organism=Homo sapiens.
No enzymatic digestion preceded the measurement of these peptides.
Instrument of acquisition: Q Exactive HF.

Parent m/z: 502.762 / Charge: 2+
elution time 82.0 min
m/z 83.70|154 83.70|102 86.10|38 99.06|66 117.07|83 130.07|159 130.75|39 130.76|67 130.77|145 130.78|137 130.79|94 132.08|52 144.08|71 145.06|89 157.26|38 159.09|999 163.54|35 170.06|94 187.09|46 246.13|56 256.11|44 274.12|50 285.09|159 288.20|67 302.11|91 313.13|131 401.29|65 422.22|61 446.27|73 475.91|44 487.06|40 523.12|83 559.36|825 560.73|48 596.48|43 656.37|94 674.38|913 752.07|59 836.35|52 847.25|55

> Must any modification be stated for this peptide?
No, none to report.

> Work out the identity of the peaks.
86.10 immonium L/I | 117.07 a2 | 145.06 b2 | 159.09 immonium W | 246.13 internal SW-CO | 256.11 internal SW-H2O | 274.12 internal SW | 288.20 y2 | 302.11 internal WD | 313.13 b3-H2O | 401.29 y3 | 422.22 y7-NH3^2 | 559.36 y5 | 656.37 y6-H2O | 674.38 y6

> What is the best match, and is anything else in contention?
GSWDGTLRL
Reliability: high, 99%